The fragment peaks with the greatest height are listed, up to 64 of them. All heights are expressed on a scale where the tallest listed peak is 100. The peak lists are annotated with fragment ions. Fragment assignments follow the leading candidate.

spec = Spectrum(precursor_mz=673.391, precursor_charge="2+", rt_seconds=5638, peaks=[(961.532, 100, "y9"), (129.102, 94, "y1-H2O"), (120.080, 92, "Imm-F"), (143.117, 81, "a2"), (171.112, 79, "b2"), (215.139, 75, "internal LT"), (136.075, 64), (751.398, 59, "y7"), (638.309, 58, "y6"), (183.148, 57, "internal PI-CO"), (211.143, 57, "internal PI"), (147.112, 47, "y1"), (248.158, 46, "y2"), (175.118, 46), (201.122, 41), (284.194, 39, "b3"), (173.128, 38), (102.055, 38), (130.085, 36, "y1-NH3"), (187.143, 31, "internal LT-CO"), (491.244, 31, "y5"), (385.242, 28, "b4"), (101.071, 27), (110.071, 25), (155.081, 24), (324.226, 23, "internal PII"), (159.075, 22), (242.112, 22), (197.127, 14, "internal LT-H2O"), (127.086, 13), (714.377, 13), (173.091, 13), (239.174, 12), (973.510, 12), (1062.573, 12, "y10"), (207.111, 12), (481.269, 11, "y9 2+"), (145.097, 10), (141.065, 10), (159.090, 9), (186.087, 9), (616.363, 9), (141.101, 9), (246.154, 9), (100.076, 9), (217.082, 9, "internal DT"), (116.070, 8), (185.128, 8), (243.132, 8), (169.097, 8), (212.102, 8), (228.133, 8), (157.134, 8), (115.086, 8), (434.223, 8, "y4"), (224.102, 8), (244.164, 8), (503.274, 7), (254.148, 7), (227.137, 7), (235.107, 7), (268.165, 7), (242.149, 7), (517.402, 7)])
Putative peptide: GLLTPIIFGADTK [0.99]
Elemental formula: C63H104N14O18
Monoisotopic mass: 1344.7653 Da
Backbone bonds with an ion: 9 of 12
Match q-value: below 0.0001
Protein: Acetyltransferase component of pyruvate dehydrogenase complex (PANT1444_LOCUS9103, A0A7S0EIA6)
Position in protein: 303-315
Species: Phaeocystis antarctica
Observed mass: 1344.767 Da

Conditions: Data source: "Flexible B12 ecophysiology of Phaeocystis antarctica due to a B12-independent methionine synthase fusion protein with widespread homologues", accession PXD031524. This one is from Phaeocystis antarctica. The sample was digested using trypsin. Tandem mass spectra were obtained on Q Exactive.